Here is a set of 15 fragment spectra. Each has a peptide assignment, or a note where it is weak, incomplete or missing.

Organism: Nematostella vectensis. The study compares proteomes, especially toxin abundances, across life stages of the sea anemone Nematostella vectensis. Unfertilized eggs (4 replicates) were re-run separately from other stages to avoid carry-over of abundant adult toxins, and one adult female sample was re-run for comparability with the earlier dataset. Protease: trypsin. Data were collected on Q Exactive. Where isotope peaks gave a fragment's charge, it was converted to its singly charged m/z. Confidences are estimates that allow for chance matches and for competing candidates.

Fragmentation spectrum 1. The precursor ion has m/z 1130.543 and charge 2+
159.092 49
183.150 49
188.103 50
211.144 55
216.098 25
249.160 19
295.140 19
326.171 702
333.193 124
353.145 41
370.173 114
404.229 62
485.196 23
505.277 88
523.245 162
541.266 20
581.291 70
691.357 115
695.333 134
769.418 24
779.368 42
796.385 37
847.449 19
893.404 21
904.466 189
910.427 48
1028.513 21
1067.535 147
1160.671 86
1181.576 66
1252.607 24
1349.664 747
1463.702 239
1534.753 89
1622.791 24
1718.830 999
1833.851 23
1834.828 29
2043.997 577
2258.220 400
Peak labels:
y2: 333.19
y3: 404.23
y4: 505.28
y5: 691.36
y7: 847.45
y8: 904.47
y9: 1067.54
y10: 1181.58
y11: 1252.61
y12: 1349.66
y13: 1463.70
y14: 1534.75
y16: 1718.83
y17: 1833.85
y19: 2044.00
b2: 216.10
b5: 541.27
b8: 796.39
b9: 910.43
b3-H2O: 295.14
b9-NH3: 893.40
a2: 188.10
int. PL-CO: 183.15
int. PL: 211.14
int. PLD: 326.17
int. PSAN: 370.17
int. PLDPSA: 581.29
imm. W: 159.09
Hits:
* NTPLDPSANPANYGGVWTAWK isolated at M+1 (0.99)
Modified residues: none | Formula: C103H147N27O31 | Backbone bonds with an ion: 15 of 20 | Protein match: Sulfatase N-terminal domain-containing protein (NEMVEDRAFT_v1g157973, A7RFN2) | Protein's organism: Nematostella vectensis

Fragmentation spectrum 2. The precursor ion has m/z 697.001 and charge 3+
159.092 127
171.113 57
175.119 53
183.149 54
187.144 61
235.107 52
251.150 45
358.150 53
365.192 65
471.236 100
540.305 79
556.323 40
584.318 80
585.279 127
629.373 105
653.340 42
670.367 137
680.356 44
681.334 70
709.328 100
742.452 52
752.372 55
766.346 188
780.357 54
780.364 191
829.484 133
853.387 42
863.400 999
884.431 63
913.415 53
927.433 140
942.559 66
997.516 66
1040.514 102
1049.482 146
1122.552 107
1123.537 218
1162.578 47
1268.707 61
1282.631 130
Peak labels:
y1: 175.12
y6: 709.33
y7: 766.35
y8: 863.40
y9: 1049.48
b6: 780.36
b7: 927.43
b8: 1040.51
a6: 752.37
imm. W: 159.09
Hits:
* [Carbamyl]-LDKNEHFLWPGFGENSR (0.35)

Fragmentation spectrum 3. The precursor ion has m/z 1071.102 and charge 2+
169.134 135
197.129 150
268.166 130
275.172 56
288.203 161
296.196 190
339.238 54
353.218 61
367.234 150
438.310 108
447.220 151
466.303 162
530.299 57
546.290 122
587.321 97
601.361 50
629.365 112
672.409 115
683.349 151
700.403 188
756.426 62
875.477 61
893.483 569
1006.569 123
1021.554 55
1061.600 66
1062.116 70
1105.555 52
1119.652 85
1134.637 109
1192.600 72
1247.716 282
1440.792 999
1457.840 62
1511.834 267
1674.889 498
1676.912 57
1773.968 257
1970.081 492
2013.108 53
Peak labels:
y3: 275.17
y5: 447.22
y6: 546.29
y7: 683.35
y9: 893.48
y10: 1006.57
y11: 1119.65
y14: 1440.79
y15: 1511.83
y15^2: 756.43
y16: 1674.89
y17: 1773.97
y19: 1970.08
b3: 268.17
b4: 367.23
b5: 466.30
b6: 629.37
b7: 700.40
b10: 1021.55
b11: 1134.64
b12: 1247.72
b14: 1457.84
y9-H2O: 875.48
a4: 339.24
a5: 438.31
a7: 672.41
prec-H2O^2: 1061.60
int. PV-CO: 169.13
int. PV: 197.13
int. PVV: 296.20
int. PVVYA: 530.30
Hits:
* GLPVVYAPSHIIPIHVGDAGK isolated at M+1 (0.99)
Modified residues: none | Formula: C100H158N26O26 | Backbone bonds with an ion: 13 of 20 | Protein match: 5-aminolevulinate synthase (NEMVEDRAFT_v1g90289, A7RQQ4) | Protein's organism: Nematostella vectensis

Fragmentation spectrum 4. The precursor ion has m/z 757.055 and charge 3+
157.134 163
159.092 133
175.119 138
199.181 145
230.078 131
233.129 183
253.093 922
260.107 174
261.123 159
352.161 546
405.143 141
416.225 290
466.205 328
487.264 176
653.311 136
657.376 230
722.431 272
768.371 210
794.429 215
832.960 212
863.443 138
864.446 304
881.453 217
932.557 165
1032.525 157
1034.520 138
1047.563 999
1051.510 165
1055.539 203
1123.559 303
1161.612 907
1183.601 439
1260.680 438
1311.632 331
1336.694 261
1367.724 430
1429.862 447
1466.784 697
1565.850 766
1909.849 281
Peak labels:
y1: 175.12
y4: 416.23
y5: 487.26
y7: 657.38
y8: 794.43
y10: 1055.54
y11: 1183.60
y13: 1367.72
y14: 1466.78
y15: 1565.85
y16^2: 832.96
b4: 405.14
Hits:
* MGTDAQVVVAIQNFHGIAPSGR isolated at M+1 (0.90)
* MGTDAQ[Deamidated]VVVAIQNFHGIAPSGR (0.05)
Either deamidation, or the instrument picked a heavier isotope.
Modified residues: none | Formula: C98H158N30O30S | Backbone bonds with an ion: 12 of 21 | Protein match: Uncharacterized protein (NEMVEDRAFT_v1g248472, A7T185) | Protein's organism: Nematostella vectensis

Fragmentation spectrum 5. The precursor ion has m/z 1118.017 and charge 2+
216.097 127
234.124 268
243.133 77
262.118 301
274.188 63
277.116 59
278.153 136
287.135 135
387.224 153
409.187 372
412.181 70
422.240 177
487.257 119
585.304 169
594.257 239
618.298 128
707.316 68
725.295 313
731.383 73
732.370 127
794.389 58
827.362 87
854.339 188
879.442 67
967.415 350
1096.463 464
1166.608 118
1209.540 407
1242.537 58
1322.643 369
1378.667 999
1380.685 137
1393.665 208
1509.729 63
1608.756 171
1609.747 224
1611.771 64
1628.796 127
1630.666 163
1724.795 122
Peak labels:
y3: 422.24
y4: 585.30
y5: 732.37
y6: 879.44
y11: 1378.67
y15: 1724.80
b2: 262.12
b3: 409.19
b7-H2O: 707.32
a2: 234.12
int. TGG: 216.10
Hits:
* NFFTGGTMPSSDLFFYFQK isolated at M+1 (0.99)
Modified residues: none | Formula: C107H144N22O29S | Backbone bonds with an ion: 8 of 18 | Protein match: (S)-coclaurine-N-methyltransferase (NEMVEDRAFT_v1g237881, A7RFL5) | Protein's organism: Nematostella vectensis

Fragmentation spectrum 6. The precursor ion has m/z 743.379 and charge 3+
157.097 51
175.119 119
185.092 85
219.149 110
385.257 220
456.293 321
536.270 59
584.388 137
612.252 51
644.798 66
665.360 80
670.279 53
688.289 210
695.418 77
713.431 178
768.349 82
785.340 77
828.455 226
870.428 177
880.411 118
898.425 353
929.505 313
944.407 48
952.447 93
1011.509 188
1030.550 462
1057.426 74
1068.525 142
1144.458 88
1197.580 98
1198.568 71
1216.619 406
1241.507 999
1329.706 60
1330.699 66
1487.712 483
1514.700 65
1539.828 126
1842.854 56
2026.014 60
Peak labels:
y1: 175.12
y3: 385.26
y4: 456.29
y5: 584.39
y6: 713.43
y7: 828.46
y8: 929.51
y9: 1030.55
y11: 1216.62
y12: 1329.71
y12^2: 665.36
y14: 1539.83
b6: 688.29
b7: 785.34
b8: 898.43
b9: 1011.51
b10: 1068.53
b11: 1197.58
b14: 1514.70
b17: 1842.85
y6-H2O: 695.42
b6-H2O: 670.28
b8-H2O: 880.41
a8: 870.43
y12 M+1: 1330.70
Hits:
* EASERDPILGETTDEKAPLR isolated at M+1 (0.99)
Modified residues: none | Formula: C93H155N27O36 | Backbone bonds with an ion: 13 of 19 | Protein match: Sodium/calcium exchanger membrane region domain-containing protein (NEMVEDRAFT_v1g214543, A7SMH8) | Protein's organism: Nematostella vectensis

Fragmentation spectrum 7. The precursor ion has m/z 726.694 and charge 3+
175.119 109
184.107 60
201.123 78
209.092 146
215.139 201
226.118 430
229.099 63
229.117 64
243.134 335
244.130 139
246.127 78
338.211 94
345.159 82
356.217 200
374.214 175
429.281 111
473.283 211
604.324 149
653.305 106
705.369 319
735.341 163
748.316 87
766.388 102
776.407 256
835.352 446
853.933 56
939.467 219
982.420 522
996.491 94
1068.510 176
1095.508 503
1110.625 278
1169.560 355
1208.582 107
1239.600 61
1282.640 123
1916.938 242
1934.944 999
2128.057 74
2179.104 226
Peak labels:
y1: 175.12
y4: 374.21
y5: 473.28
y6: 604.32
y7: 705.37
y8: 776.41
y9: 939.47
y10: 1068.51
y11: 1169.56
y12: 1282.64
y16^2: 853.93
y18: 1934.94
b2: 244.13
b11: 1239.60
y18-H2O: 1916.94
b2-H2O: 226.12
int. LS: 201.12
int. LT: 215.14
int. PM: 229.10
int. PMLSSH: 653.31
Hits:
* DKPMLSSHLTEYATMVAAGR (0.75)

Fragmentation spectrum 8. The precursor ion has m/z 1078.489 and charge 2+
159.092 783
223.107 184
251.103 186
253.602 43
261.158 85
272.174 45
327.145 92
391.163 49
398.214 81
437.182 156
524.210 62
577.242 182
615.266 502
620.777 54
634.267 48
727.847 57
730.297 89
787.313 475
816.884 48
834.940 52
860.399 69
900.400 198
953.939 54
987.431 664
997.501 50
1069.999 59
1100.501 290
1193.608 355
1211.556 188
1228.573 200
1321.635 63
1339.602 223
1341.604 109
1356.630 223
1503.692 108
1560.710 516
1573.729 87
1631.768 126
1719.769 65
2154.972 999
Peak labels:
y2: 261.16
y3: 398.21
y5: 615.27
y6: 730.30
y7: 787.31
y8: 900.40
y9: 987.43
y10: 1100.50
y11: 1228.57
y12: 1356.63
y13: 1503.69
y14: 1560.71
y15: 1631.77
b2: 251.10
b3: 437.18
b4: 524.21
y11-NH3: 1211.56
y12-NH3: 1339.60
b5-H2O: 577.24
b6-H2O: 634.27
a2: 223.11
prec: 2154.97
imm. W: 159.09
Hits:
* SYWSAGFQQLSLGDGC[Carbamidomethyl]HNK isolated at M+1 (0.99)
Modified residues: carbamidomethylation on C16 | Formula: C94H135N27O30S | Backbone bonds with an ion: 15 of 18 | Protein match: Metalloendopeptidase (NEMVEDRAFT_v1g53249, A7T1P7) | Protein's organism: Nematostella vectensis

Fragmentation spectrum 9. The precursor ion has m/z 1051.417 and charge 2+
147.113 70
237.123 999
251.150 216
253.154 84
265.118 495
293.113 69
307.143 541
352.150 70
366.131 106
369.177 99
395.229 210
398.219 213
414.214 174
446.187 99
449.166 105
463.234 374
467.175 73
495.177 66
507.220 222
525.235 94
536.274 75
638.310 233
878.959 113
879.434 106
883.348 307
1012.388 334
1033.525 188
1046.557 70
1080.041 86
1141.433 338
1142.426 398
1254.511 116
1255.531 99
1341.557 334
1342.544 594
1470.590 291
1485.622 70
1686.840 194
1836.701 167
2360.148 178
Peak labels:
y1: 147.11
y2: 307.14
y4: 463.23
y7: 883.35
y8: 1012.39
y9: 1141.43
y10: 1254.51
y11: 1341.56
y12: 1470.59
b2: 265.12
b3: 352.15
b4: 467.18
b4-H2O: 449.17
a2: 237.12
int. YE: 293.11
int. YSD: 366.13
y9 M+1: 1142.43
Hits:
* TYSDYESLEEC[Carbamidomethyl]MEGVC[Carbamidomethyl]K isolated at M+2 (0.99)
Modified residues: carbamidomethylation on C11 and carbamidomethylation on C16 | Formula: C86H130N20O35S3 | Backbone bonds with an ion: 12 of 16 | Protein match: Enhancer of rudimentary homolog (NEMVEDRAFT_v1g183841, A7RZR0) | Protein's organism: Nematostella vectensis

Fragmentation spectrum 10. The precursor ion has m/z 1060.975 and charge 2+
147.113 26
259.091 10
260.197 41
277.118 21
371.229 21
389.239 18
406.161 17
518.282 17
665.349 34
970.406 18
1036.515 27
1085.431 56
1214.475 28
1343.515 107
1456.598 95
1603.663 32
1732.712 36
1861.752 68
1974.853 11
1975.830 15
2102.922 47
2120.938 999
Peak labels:
y1: 147.11
y2: 260.20
y3: 389.24
y4: 518.28
y5: 665.35
y8: 1036.52
b8: 970.41
b9: 1085.43
b10: 1214.48
b11: 1343.52
b12: 1456.60
b13: 1603.66
b14: 1732.71
b15: 1861.75
b16: 1974.85
y3-H2O: 371.23
prec: 2120.94
int. FEE: 406.16
Hits:
* C[Pyro-carbamidomethyl]LANNREEDEEIFEELK (0.65)

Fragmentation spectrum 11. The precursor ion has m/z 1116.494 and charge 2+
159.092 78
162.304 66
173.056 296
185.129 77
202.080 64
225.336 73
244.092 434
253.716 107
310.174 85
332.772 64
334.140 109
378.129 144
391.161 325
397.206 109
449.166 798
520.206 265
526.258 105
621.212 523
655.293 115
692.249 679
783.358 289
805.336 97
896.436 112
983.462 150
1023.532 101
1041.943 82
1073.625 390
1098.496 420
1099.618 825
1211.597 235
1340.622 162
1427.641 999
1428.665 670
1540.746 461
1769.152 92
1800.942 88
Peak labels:
y2: 310.17
y3: 397.21
y4: 526.26
y5: 655.29
y6: 783.36
y7: 896.44
y8: 983.46
y9: 1098.50
y10: 1211.60
y11: 1340.62
y12: 1427.64
y13: 1540.75
b1: 173.06
b2: 244.09
b3: 391.16
b5: 621.21
b6: 692.25
b7: 805.34
int. AI: 185.13
int. AFD: 334.14
int. FDD: 378.13
int. AFDD: 449.17
Hits:
* [Carbamyl]-EAFDDAISELDSLQEESYK (0.90)
Modified residues: carbamylation on the N-terminus | Formula: C95H142N22O40 | Backbone bonds with an ion: 16 of 18 | Protein match: 14-3-3 domain-containing protein (NEMVEDRAFT_v1g104509, A7S4S2) | Protein's organism: Nematostella vectensis

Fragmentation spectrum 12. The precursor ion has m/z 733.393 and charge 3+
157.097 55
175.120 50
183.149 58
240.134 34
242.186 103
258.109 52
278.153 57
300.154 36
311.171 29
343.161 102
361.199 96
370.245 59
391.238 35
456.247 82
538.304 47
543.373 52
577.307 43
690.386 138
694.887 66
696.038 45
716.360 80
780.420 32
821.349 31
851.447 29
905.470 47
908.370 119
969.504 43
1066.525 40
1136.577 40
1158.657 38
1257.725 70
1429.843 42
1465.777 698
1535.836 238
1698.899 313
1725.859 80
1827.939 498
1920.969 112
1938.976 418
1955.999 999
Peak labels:
y1: 175.12
y4: 543.37
y10: 1158.66
y11: 1257.73
y12^2: 694.89
y13: 1535.84
y14: 1698.90
y15: 1827.94
y16: 1956.00
b2: 242.19
b3: 370.25
y15-H2O^2: 905.47
y16-NH3: 1938.98
y16-H2O^2: 969.50
int. QE: 258.11
int. QDIV: 456.25
Hits:
* LKQEYFMVSATLQDIVRR isolated at M+1 (0.80)
* LKQ[Deamidated]EYFMVSATLQDIVRR (0.05)
Either deamidation, or the instrument picked a heavier isotope.
Protein match: Alpha-1,4 glucan phosphorylase (NEMVEDRAFT_v1g246875, A7SR65) | Protein's organism: Nematostella vectensis

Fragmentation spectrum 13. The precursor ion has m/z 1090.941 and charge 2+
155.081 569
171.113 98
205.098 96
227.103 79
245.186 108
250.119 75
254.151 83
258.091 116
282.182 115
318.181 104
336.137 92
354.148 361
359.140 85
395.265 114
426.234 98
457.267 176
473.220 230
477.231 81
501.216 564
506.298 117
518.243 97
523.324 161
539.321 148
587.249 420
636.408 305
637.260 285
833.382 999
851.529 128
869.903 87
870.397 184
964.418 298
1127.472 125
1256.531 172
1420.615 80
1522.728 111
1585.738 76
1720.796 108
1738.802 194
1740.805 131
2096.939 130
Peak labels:
y5: 477.23
y6: 637.26
y8: 833.38
y9: 964.42
y10: 1127.47
y11: 1256.53
b3: 354.15
b4: 501.22
b3-H2O: 336.14
a4: 473.22
int. PIFC[Carbamidomethyl]: 518.24
Hits:
* C[Pyro-carbamidomethyl]PIFC[Carbamidomethyl]TYEYMPVC[Carbamidomethyl]GTDGK (0.40)

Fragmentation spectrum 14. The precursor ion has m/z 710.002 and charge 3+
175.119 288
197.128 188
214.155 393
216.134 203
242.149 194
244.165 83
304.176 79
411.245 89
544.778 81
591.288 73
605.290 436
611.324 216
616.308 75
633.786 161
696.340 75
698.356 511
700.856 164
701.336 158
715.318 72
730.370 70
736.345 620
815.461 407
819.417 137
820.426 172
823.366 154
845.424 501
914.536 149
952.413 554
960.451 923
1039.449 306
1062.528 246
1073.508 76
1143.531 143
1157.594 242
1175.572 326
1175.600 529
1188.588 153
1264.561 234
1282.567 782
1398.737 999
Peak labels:
y1: 175.12
y3: 411.25
y5: 611.32
y6: 698.36
y7: 845.42
y8: 960.45
y9^2: 544.78
y10: 1175.57
b2: 304.18
b6: 736.35
b7: 823.37
b8: 952.41
b9: 1039.45
b11: 1282.57
b12^2: 715.32
b11-H2O: 1264.56
int. SK: 216.13
Hits:
* RFPGYDSESKDFSAEVHR isolated at M+1 (0.99)
Modified residues: none | Formula: C93H135N27O31 | Backbone bonds with an ion: 11 of 17

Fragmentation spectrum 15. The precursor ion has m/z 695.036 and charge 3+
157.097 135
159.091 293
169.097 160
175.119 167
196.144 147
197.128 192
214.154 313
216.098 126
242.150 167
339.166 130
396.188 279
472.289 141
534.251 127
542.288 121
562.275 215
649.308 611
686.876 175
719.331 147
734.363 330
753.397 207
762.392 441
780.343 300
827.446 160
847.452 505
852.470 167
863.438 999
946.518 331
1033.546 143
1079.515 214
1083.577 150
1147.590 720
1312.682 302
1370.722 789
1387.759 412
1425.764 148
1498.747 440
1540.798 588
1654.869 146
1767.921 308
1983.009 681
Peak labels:
y5: 534.25
y7: 734.36
y8: 847.45
y9: 946.52
y10: 1083.58
y12: 1312.68
y13: 1425.76
y14: 1540.80
y15^2: 827.45
y16: 1767.92
y19: 1983.01
b2: 157.10
b6: 542.29
y14-NH3^2: 762.39
int. GGT: 216.10
Hits:
* VGGTNLDITQHVITVNGSEK isolated at M+1 (0.99)
Modified residues: none | Formula: C88H148N26O32 | Backbone bonds with an ion: 12 of 19